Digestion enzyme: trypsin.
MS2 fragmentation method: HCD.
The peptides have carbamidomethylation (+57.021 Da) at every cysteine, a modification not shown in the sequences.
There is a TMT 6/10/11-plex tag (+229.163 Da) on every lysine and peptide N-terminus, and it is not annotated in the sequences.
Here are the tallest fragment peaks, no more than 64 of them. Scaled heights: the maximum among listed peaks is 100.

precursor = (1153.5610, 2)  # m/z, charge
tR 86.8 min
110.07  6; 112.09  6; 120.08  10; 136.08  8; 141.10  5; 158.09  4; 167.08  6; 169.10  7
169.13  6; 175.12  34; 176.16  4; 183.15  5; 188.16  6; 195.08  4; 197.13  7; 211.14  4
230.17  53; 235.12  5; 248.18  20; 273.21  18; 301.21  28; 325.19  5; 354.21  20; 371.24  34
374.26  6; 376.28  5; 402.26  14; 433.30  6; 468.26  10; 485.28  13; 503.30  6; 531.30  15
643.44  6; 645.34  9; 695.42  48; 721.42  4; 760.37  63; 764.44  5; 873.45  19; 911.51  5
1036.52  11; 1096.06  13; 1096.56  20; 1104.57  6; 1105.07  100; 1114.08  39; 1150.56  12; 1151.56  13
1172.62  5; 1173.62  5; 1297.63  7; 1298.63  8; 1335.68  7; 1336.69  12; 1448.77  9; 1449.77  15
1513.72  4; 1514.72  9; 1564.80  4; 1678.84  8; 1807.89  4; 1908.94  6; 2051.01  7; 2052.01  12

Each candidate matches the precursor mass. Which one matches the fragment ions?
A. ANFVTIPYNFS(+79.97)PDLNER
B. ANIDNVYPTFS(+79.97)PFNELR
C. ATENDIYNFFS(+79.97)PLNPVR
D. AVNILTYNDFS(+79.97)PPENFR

C. b and y ions that find a matching peak: 3 for A, 3 for B, 13 for C and 2 for D.

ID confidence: 99%
Peak labels: 175.12 = y1 +R | 371.24 = y3 +PV | 485.28 = y4 +N | 695.42 = y6 +PL | 301.21 = b1 +A | 402.26 = b2 +T | 531.30 = b3 +E | 645.34 = b4 +N | 760.37 = b5 +D | 873.45 = b6 +I | 1036.52 = b7 +Y | 1150.56 = b8 +N | 1297.63 = b9 +F | 158.09 = y1-NH3 | 354.21 = y3-NH3 | 468.26 = y4-NH3 | 764.44 = y7-H3PO4 | 911.51 = y8-H3PO4 | 1172.62 = y10-H3PO4 | 1335.68 = y11-H3PO4 | 1448.77 = y12-H3PO4 | 1513.72 = b11-H3PO4 | 273.21 = a1 | 374.26 = a2 | 503.30 = a3 | 1104.57 = precursor-H3PO4²⁺ | 169.13 = internal PV-CO | 183.15 = internal PL-CO | 197.13 = internal PV | 211.14 = internal PL | 325.19 = internal PLN | 112.09 = R-NH3 immonium | 120.08 = F immonium | 136.08 = Y immonium | 230.17 = whole tag | 1151.56 = b8 isotope | 1173.62 = y10-H3PO4 isotope | 1298.63 = b9 isotope | 1449.77 = y12-H3PO4 isotope